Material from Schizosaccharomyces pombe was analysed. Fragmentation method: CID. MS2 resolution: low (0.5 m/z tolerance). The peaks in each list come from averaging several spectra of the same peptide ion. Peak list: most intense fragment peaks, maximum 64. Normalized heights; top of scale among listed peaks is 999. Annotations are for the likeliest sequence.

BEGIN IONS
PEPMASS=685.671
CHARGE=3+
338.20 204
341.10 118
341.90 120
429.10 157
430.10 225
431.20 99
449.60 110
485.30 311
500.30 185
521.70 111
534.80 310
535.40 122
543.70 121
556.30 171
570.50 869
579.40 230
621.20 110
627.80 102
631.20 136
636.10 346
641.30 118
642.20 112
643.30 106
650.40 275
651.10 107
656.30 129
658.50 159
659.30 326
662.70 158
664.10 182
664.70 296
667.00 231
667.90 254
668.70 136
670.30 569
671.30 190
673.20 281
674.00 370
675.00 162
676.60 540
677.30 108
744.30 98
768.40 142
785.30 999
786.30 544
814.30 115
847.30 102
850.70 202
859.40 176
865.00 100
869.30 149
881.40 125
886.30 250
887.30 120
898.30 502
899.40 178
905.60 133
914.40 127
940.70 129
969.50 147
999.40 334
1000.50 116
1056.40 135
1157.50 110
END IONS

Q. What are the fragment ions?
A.
| m/z | ion |
|---|---|
| 338.20 | y2 +YR |
| 485.30 | y3 +M[+15.9949] |
| 556.30 | y4 +A |
| 670.30 | y5 +N |
| 785.30 | y6 +D |
| 898.30 | y7 +L |
| 969.50 | y8 +A |
| 1056.40 | y9 +S |
| 656.30 | y12^2 +AAI |
| 865.00 | y16^2 |
| 914.40 | y17^2 +V |
| 744.30 | b7 |
| 886.30 | b9 +AA |
| 999.40 | b10 +I |
| 500.30 | b10^2 |
| 543.70 | b11^2 +S |
| 1157.50 | b12 +A |
| 579.40 | b12^2 |
| 636.10 | b13^2 +L |
| 859.40 | b17^2 |
| 881.40 | y7-NH3 |
| 534.80 | b11-H2O^2 |
| 570.50 | b12-H2O^2 |
| 671.30 | y5 iso1 |
| 786.30 | y6 iso1 |
| 887.30 | b9 iso1 |
| 899.40 | y7 iso1 |
| 1000.50 | b10 iso1 |

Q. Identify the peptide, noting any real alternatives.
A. INVGM[+15.9949]NVAAISALDNAM[+15.9949]YR
Match confidence: confident

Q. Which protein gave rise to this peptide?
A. Staphylococcal nuclease domain-containing protein 1 (snd1, Q9Y7U7), residues 696 to 714.

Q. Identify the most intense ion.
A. m/z 785.30, ion y6, the last 6 residues (DNAMYR), charge 1+.

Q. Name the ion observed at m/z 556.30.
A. Assignment for m/z 556.30: y4, i.e. the last 4 residues (AMYR), charge 1+.

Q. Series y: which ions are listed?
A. y2, y3, y4, y5, y6, y7, y8, y9, y12, y16 and y17.